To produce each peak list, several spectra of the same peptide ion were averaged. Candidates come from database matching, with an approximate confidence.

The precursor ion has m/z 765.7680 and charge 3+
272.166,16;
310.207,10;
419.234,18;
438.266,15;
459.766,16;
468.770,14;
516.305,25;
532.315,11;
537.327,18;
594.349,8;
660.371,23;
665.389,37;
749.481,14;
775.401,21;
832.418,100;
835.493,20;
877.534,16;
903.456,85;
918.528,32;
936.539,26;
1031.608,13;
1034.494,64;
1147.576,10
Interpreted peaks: 272.166: y2 | 419.234: y3 | 532.315: y4 | 660.371: y5 | 775.401: y6 | 832.418: y7 | 903.456: y8 | 1034.494: y9 | 1147.576: y10 | 310.207: b3 | 749.481: b7 | 877.534: b9 | 438.266: internal PIVQ | 537.327: internal PIVQV | 594.349: internal PIVQVG
Top candidate: VIPIVQVGAVATIMAGDQIFPR
Certainty: 99%
Modified residues: none
Formula: C105H175N27O28S
Monoisotopic mass: 2294.2821 Da
Bonds covered: 12 of 21
Order taken from the database: V1-P3, I4-V7, G8-A9, V10-T12, P21-R22

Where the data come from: The sample was taken from Zea mays. Peptide fragmentation: CID.